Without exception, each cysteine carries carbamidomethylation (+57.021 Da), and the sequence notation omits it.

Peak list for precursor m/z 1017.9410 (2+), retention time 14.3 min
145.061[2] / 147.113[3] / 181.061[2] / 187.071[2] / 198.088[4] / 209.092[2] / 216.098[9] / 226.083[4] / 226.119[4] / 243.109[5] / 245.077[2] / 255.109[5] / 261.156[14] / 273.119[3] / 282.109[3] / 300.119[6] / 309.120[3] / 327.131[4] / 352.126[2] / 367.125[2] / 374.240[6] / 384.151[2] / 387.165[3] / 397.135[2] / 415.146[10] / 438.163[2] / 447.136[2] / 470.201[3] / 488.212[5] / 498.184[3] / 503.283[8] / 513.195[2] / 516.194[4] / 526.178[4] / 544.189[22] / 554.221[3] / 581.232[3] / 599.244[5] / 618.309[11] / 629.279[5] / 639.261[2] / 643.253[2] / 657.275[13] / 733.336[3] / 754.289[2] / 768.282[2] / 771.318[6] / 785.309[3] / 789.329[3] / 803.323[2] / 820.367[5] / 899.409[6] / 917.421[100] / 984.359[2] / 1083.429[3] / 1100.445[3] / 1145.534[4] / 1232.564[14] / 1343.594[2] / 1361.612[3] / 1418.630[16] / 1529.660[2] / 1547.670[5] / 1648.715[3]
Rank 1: GSQNTEGESEVPSDDEINK (99%)
Error: +0.6 ppm
Share of listed intensity explained: 81%
Protein: High molecular weight rhoptry protein 2 (RhopH2, C0H571)
Protein positions: 130-148
Taxon: Plasmodium falciparum
Neutral mass: 2033.867 Da
Residues whose order the peaks leave open: G1-S2, E10-V11
Identified fragments: 145.061 b2, 147.113 y1, 187.071 internal EG, 198.088 internal SQ-H2O, 216.098 internal SQ, 243.109 internal QN, 245.077 internal DE, 255.109 b3-H2O, 261.156 y2, 273.119 b3, 282.109 internal PSD-H2O, 300.119 internal PSD, 374.240 y3, 387.165 b4, 415.146 internal PSDD, 447.136 internal SDDE, 470.201 b5-H2O, 488.212 b5, 503.283 y4, 544.189 internal PSDDE, 599.244 b6-H2O, 618.309 y5, 657.275 internal PSDDEI, 733.336 y6, 785.309 b8-H2O, 803.323 b8, 820.367 y7, 899.409 y8-H2O, 917.421 y8, 1100.445 b11-H2O, 1145.534 y10, 1232.564 y11, 1343.594 y12-H2O, 1361.612 y12, 1418.630 y13, 1529.660 y14-H2O, 1547.670 y14, 1648.715 y15

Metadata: Organism: Plasmodium falciparum 3D7. The sample: strain: 3D7; genotype: PfMed31 HA-tagged; treatment: bait: PfMed31-HA. The peptides come from proteins digested with trypsin. The instrument used was Q Exactive.